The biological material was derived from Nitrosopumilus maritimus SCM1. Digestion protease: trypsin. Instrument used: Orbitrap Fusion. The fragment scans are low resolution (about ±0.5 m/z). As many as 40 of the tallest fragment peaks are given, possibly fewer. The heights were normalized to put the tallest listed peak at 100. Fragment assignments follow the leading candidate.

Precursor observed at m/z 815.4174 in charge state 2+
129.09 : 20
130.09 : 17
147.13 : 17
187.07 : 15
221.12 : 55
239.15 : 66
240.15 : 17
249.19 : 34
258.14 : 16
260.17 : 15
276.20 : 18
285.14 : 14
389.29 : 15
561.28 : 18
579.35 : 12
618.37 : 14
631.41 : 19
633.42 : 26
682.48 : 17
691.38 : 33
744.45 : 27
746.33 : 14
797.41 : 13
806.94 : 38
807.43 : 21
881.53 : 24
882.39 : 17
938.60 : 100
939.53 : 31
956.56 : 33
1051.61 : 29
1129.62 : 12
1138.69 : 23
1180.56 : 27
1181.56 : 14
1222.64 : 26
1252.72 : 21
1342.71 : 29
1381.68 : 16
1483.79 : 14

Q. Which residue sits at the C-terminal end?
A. It is lysine (K).

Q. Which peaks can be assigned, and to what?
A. 129.09: y1-H2O, 147.13: y1, 221.12: a2, 249.19: b2, 258.14: y2-H2O, 276.20: y2, 389.29: y3, 561.28: b5-H2O, 579.35: b5, 631.41: y5, 682.48: y12-H2O++, 691.38: y12++, 744.45: y6, 881.53: y7, 882.39: y7 13C, 938.60: y8, 939.53: y8 13C, 1051.61: y9, 1138.69: y10, 1252.72: y11, 1381.68: y12, 1483.79: b13

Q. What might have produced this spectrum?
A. TFENSIGHLNQLEK - confident, 99%